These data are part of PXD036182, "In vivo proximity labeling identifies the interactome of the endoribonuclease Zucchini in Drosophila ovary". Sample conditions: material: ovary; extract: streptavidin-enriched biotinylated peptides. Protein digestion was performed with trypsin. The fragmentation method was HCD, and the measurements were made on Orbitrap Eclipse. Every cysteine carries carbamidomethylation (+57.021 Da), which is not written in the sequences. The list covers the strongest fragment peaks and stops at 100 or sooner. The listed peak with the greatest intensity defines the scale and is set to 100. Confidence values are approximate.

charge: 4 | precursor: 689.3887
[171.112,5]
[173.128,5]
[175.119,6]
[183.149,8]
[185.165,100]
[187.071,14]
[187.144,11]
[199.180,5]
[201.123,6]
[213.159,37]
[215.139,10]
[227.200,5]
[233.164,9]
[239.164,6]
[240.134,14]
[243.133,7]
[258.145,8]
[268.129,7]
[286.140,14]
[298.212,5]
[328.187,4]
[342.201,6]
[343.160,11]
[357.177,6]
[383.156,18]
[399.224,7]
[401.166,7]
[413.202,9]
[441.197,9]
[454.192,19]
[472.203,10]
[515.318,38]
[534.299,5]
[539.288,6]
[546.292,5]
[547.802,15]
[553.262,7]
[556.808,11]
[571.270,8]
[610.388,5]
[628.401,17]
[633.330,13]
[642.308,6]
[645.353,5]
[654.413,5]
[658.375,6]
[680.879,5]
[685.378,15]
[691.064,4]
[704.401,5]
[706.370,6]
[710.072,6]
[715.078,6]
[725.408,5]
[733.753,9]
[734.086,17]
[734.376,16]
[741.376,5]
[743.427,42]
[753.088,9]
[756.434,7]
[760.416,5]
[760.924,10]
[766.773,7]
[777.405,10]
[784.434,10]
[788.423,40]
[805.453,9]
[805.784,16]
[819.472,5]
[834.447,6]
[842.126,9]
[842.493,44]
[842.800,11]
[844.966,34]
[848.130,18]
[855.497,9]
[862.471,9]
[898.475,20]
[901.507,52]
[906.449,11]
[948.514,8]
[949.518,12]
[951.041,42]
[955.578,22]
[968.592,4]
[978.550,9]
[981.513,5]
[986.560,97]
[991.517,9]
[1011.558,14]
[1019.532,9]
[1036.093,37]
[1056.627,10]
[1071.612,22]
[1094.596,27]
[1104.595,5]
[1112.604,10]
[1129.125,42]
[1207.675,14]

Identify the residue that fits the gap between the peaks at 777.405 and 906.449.
Measured gap 129.044 versus residue mass 129.043: a match to glutamate (E).

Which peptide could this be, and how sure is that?
VIEGVDAVAVILGTRNKLEATTELSR
Posterior probability: 99%
Competing matches: none

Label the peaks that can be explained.
171.11 [internal AV] | 173.13 [internal LS-CO] | 175.12 [y1] | 185.17 [a2] | 187.07 [internal EG] | 201.12 [internal LS] | 213.16 [b2] | 215.14 [internal IE-CO] | 243.13 [internal IE] | 268.13 [internal EGV-H2O] | 286.14 [internal EGV] | 342.20 [b3] | 343.16 [internal GVDA] | 357.18 [internal DAVA] | 399.22 [b4] | 401.17 [internal EGVD] | 691.06 [y19+++] | 706.37 [y6] | 753.09 [y21+++] | 777.41 [y7] | 788.42 [y14++] | 844.97 [y15++] | 848.13 [y24+++] | 901.51 [y16++] | 906.45 [y8] | 951.04 [y17++] | 986.56 [y18++] | 1019.53 [y9] | 1036.09 [y19++] | 1071.61 [y20++] | 1129.13 [y21++]
Probable second peptide in the scan: IFSTHVVNLTLVDLPGITK (3+), giving 515.32 [y5] | 628.40 [y6] | 743.43 [y7] | 784.43 [b7] | 842.49 [y8] | 898.48 [b8] | 955.58 [y9] | 1011.56 [b9] | 1056.63 [y10] | 1112.60 [b10]